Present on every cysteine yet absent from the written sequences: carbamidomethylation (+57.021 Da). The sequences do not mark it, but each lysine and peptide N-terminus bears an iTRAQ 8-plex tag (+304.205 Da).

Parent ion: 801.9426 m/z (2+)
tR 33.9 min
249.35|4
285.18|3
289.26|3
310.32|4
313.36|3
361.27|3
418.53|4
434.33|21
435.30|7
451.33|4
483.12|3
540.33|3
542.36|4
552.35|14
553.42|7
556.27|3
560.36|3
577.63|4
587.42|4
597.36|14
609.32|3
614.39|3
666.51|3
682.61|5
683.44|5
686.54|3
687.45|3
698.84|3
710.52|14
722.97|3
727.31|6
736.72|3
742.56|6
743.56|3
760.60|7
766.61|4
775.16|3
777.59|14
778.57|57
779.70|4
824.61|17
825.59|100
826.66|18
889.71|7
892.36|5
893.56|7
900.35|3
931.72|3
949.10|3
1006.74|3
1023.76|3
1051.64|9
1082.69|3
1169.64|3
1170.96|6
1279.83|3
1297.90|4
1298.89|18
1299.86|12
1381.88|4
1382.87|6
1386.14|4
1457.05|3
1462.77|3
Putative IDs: {"EYIDPETK": 0.99}
Explained intensity: 56%
Cleavages seen: 6 of 7
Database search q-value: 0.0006
Fragment matches:
825.59,b4
778.57,y4
434.33,b1
826.66,b4 isotope
597.36,b2
710.52,b3
552.35,y2
1051.64,b6
893.56,y5
760.60,y4-H2O
435.30,b1 isotope
682.61,a3
451.33,y1
779.70,y4 isotope
1169.64,y7
1006.74,y6

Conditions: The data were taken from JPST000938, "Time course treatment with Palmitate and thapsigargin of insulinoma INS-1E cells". The sample comes from Rattus rattus. Sample details: material: INS-1E insulinoma cells; strain: INS-1E. Protein cleavage by trypsin. The peptide ions were fragmented by CID; the mass spectrometer was LTQ Orbitrap Velos. Fragment m/z values are accurate only to about 0.5.